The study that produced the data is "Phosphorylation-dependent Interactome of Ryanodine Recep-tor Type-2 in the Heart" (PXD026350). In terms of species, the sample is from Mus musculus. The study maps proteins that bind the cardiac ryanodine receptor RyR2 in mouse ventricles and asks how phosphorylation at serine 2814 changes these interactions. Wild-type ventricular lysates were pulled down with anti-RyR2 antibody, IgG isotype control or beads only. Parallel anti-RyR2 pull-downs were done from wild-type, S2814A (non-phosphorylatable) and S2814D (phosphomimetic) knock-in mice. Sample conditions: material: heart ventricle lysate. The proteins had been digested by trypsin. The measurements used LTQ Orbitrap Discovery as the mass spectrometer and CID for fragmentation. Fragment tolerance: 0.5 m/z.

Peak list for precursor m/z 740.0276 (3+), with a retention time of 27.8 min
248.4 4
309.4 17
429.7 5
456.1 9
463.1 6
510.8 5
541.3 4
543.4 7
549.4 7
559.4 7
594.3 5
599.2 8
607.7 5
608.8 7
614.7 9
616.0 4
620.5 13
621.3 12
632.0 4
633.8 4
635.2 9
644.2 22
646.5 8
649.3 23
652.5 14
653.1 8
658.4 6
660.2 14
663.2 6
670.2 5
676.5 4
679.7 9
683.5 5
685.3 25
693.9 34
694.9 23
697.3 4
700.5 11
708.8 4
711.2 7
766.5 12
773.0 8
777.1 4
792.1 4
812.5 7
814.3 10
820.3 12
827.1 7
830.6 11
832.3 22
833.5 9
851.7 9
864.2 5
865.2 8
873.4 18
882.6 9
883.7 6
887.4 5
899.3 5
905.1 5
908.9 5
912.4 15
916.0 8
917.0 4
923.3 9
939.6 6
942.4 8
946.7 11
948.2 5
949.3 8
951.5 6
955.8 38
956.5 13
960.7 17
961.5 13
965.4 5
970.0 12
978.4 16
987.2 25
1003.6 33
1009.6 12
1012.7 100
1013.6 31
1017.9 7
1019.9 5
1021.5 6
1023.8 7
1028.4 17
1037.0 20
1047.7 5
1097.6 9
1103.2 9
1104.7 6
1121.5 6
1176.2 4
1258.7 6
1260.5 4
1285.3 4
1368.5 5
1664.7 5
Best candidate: H[Carbamidomethyl]NSYTC[Carbamidomethyl]EATHKTSTSPIVK
ID confidence: low
Other possibilities: [Carbamidomethyl]-HNSYTC[Carbamidomethyl]EATHKTSTSPIVK (very low)
Peaks accounted for (best match): 456.1 y(4) | 510.8 b(8)²⁺ | 543.4 y(5) | 549.4 y(10)²⁺ | 635.2 y(12)²⁺ | 644.2 y(6) | 660.2 b(5) | 693.9 b(11)²⁺ | 820.3 b(6) | 830.6 y(15)²⁺ | 832.3 y(8) | 833.5 y(8) 13C | 912.4 y(16)²⁺ | 946.7 y(17)-H2O²⁺ | 949.3 b(7) | 955.8 y(17)²⁺ | 960.7 y(9) | 978.4 b(17)-NH3²⁺ or b(17)-H2O²⁺ | 987.2 b(17)²⁺ | 1003.6 y(18)-H2O²⁺ | 1012.7 y(18)²⁺ | 1097.6 y(10) | 1121.5 b(9) | 1368.5 b(11)-H2O